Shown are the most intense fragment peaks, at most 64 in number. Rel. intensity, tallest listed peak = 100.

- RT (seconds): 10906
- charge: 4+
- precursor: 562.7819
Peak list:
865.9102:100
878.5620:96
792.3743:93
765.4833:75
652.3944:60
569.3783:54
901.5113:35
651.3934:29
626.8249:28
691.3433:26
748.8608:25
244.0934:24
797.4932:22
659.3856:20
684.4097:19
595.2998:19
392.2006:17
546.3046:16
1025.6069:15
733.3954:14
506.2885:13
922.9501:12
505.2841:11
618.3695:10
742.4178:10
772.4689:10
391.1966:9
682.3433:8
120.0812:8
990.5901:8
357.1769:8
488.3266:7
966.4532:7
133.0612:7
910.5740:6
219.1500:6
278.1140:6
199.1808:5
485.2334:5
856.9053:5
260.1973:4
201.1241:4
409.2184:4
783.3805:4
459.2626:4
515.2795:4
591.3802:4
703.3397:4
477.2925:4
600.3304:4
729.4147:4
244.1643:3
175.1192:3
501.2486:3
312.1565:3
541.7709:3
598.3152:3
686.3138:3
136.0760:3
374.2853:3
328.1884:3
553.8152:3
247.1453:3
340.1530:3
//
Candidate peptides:
- VFASLFSDEGLLHEEEGRGR (confidence 99%)
Mods: none
Calculated mass: 2247.0920 Da
Mass error: +2.9 ppm
Explained intensity: 31%
Cleavages seen: 10 of 19
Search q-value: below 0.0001
Organism: Toxoplasma gondii
Neutral mass: 2247.098 Da
Order not shown by the fragments: V1-F2, A3-L5, H13-G19
Assigned peaks: imm F = 120.0812 | y1 = 175.1192 | a2 = 219.1500 | b2 = 247.1453 | y8(2+) = 485.2334 | y18(4+) = 501.2486 | y9(2+) = 541.7709 | y10(2+) = 598.3152 | y11(2+) = 626.8249 | y12-H2O(2+) = 682.3433 | y12(2+) = 691.3433 | y13(2+) = 748.8608 | y14-H2O(2+) = 783.3805 | y14(2+) = 792.3743 | y15-H2O(2+) = 856.9053 | y15(2+) = 865.9102
Likely co-fragmented peptide: VDILDPALLR (2+), giving b3 = 328.1884 | y5 = 569.3783 | y6 = 684.4097 | y7 = 797.4932 | y8 = 910.5740 | y9 = 1025.6069

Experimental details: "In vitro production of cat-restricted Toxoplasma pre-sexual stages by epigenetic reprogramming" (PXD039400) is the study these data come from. The study covers Homo sapiens and Toxoplasma gondii RH. The sample: strain: RH AP2XII-1 mAID / AP2XI-2 mAID; material: infected human foreskin fibroblast cells; genotype: AP2XII-1 and AP2XI-2 conditional double knockdown (auxin-inducible degron); treatment: indole-3-acetic acid (AP2 depletion); time: 48 h; medium: DMEM with 10% fetal bovine serum. Proteolytic enzyme: trypsin. Spectra were acquired on Q Exactive HF.